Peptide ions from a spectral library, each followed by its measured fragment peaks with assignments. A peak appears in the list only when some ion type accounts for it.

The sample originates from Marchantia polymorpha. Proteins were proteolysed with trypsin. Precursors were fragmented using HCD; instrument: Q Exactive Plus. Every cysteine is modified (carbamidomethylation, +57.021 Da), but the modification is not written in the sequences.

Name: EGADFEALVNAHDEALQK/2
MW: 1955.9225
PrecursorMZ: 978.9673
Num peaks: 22
120.081 65 imm F
129.102 52 y1-H2O
147.113 35 y1
258.145 27 y2-NH3
275.171 25 y2
314.171 44 int. EAL
355.125 34 b4-H2O
373.138 26 b4
459.290 27 y4
520.207 26 b5
588.325 32 y5
703.363 25 y6
833.363 35 b8
840.416 33 y7
850.411 37 y15 2+
911.460 26 y8
970.468 32 parent-NH3 2+
1025.496 88 y9
1124.560 100 y10
1237.654 50 y11
1308.686 58 y12
1437.723 38 y13
Estimated confidence: 99%

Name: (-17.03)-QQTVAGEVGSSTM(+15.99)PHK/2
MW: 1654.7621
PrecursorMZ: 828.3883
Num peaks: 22
129.102 17 y1-H2O
147.112 20 y1
240.097 13 b2
258.109 12 int. AGE
323.134 36 b3-H2O
341.146 66 b3
412.219 38 a4
422.201 64 b4-H2O
440.212 100 b4
511.250 38 b5
568.272 29 b6
716.331 11 y6
796.388 39 b8
803.367 22 y7
819.378 11 parent-H2O 2+
860.393 74 y8
959.456 42 y9
1081.519 25 y11-CH4SO
1088.501 16 y10
1127.498 14 y11-H2O
1145.520 52 y11
1216.551 62 y12
Estimated confidence: 99%